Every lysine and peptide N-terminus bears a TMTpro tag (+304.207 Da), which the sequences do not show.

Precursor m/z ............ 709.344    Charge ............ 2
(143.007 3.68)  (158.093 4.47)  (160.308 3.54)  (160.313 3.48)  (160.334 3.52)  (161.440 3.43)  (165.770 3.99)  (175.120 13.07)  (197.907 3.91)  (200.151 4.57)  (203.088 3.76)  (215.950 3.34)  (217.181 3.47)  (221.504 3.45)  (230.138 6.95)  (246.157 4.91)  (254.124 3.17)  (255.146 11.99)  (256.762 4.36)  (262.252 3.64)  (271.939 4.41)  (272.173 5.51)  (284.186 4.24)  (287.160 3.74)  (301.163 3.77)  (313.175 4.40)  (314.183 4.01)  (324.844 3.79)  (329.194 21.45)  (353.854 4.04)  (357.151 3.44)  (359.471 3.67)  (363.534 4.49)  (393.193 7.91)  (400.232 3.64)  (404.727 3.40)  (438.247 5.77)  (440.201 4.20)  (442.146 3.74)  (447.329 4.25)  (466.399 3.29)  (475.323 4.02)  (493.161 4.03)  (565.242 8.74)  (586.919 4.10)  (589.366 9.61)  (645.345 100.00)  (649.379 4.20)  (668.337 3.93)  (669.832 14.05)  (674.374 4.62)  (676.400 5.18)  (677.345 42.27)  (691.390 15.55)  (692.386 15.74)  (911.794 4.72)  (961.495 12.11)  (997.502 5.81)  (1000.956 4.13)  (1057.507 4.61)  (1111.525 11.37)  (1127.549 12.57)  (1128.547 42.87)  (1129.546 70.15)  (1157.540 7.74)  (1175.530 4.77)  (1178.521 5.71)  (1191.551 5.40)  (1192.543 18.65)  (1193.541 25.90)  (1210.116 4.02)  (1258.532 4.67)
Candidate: GLNSSM[Oxidation]DM[Oxidation]AR
Certainty: 90%
Other candidates: n/a
Calculated mass: 1416.6662 Da
Matched intensity: 19%
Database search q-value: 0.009
Source protein: Ras/Rap GTPase-activating protein SynGAP (Syngap1, F6SEU4)
Residues: 776-785
Protein's organism: Mus musculus
Observed mass: 1416.673 Da
Order not shown by the fragments: G1-L2, S5-D7
Assigned peaks: 677.345 parent-CH4SO 2+ | 329.194 y3-CH4SO | 175.120 y1 | 961.495 b7-CH4SO | 589.366 b3 | 393.193 y3 | 676.400 b4 | 246.157 y2 | 158.093 y1-NH3 | 447.329 a2 | 475.323 b2

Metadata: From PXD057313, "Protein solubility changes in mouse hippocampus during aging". The biological source of the sample is Mus musculus. Conditions of this sample: run type: fraction series; material: hippocampus; fraction: 34. The protease here was trypsin. Acquired on Orbitrap Exploris 480 with HCD.